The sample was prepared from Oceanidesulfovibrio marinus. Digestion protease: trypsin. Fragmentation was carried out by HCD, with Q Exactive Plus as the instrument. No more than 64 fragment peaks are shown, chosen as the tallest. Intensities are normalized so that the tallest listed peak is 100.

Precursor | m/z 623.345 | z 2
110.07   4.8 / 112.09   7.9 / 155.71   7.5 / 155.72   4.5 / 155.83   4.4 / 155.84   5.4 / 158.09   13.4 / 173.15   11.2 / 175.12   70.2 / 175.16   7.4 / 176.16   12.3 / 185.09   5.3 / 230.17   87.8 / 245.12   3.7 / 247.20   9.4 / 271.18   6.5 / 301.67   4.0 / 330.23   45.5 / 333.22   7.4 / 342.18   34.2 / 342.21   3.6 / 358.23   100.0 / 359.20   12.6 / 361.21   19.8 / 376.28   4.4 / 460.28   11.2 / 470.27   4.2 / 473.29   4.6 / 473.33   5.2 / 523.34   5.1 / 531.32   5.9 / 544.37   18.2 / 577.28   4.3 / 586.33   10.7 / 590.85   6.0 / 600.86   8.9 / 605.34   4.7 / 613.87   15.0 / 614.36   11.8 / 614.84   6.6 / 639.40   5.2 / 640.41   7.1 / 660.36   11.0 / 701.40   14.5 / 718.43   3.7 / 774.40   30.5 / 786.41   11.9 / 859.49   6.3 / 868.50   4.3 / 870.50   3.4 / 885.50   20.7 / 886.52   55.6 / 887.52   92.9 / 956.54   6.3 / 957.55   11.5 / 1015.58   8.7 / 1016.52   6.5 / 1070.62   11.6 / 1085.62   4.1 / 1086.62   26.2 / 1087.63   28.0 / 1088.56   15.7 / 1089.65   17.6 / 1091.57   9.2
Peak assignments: y1 +R at 175.12 | y3 +PS at 359.20 | y5 +NI at 586.33 | y7 +AE at 786.41 | b1 +[TMT6plex]-M at 361.21 | b2 +V at 460.28 | b3 +A at 531.32 | b4 +E at 660.36 | b5 +N at 774.40 | y1-NH3 at 158.09 | y2-NH3 at 245.12 | y3-NH3 at 342.18 | a1 at 333.22 | immonium R-NH3 at 112.09 | cleaved tag at 230.17
Suggested sequence: [TMT6plex]-MVAENIPSR - near certain
Chemical formula: C50[13C]4H93N14[15N]O16S; Monoisotopic mass: 1244.6750 Da; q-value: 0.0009; Organism: Oceanidesulfovibrio marinus; Residues the ladder does not order: P7-S8